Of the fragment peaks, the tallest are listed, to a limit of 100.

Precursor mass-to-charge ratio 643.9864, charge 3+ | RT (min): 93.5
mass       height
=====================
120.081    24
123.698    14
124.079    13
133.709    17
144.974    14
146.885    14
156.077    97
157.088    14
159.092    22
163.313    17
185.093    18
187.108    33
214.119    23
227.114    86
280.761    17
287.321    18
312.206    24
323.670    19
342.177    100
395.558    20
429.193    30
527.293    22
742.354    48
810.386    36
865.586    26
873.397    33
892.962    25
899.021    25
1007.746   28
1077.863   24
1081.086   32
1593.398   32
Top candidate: VNQIGTLTETMEAIAMAH (confidence 0.90)
PTMs: none | Monoisotopic mass: 1928.9336 Da | Taxon: Candidatus Thiodictyon | Cleavage: one end was not made by the enzyme | Stretches of unproven order: V1-N2, I4-T10, E12-I14, A15-M16
Fragment ions: y1 (156.077), b2 (214.119), y2 (227.114), b3 (342.177), y4 (429.193), y7 (742.354), y8 (873.397)

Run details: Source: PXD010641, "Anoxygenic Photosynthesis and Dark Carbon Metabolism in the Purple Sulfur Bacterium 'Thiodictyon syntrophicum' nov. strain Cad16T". The sample comes from Candidatus Thiodictyon syntrophicum str. Cad16. Recorded for this sample: strain: Cad16T; genome: GCA_002813775.1; material: cells from in situ dialysis bag culture; medium: autotrophic Pfennig's medium II; setting: Lake Cadagno chemocline, in situ. The proteins underwent trypsin digestion. Data were collected with HCD fragmentation on Q Exactive.